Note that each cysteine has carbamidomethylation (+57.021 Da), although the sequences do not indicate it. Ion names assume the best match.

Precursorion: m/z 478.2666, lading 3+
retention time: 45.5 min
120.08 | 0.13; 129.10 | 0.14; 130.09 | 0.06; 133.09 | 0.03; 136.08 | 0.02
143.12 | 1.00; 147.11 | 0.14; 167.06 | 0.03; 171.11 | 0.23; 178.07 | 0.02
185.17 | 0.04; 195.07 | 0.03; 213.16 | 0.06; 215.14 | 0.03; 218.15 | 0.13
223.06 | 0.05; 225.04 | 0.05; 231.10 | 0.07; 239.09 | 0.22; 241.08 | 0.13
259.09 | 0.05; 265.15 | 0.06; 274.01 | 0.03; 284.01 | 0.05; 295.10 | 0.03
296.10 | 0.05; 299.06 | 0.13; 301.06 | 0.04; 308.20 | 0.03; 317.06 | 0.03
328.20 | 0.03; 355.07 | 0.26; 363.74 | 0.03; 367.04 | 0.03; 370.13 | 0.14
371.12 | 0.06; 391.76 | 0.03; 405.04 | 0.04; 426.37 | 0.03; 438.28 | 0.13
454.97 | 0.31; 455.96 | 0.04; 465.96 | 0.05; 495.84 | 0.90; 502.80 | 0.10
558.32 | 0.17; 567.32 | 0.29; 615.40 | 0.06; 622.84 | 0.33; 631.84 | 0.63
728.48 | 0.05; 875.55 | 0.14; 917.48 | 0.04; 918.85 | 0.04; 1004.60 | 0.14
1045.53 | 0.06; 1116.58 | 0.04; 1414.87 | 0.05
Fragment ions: 147.11 y1, 218.15 y2, 615.40 y5, 308.20 y5^2+, 728.48 y6, 875.55 y7, 438.28 y7^2+, 1004.60 y8, 502.80 y8^2+, 567.32 y9^2+, 631.84 y10^2+, 171.11 b2, 129.10 y1-18, 130.09 y1-17, 328.20 y3-18, 558.32 y9-18^2+, 622.84 y10-18^2+, 143.12 a2, 231.10 int. EE-28, 241.08 int. EE-18, 259.09 int. EE, 120.08 imm F
Peptide call: GLEEEFIRIQAK (very high)
Mods: none; Theoretical neutral mass: 1431.7722 Da; Error: +4.0 ppm; Protein match: Tryptophan 2,3-dioxygenase (TDO2, P48775)

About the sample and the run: The sample originates from Homo sapiens. Digested with trypsin. These are HCD spectra.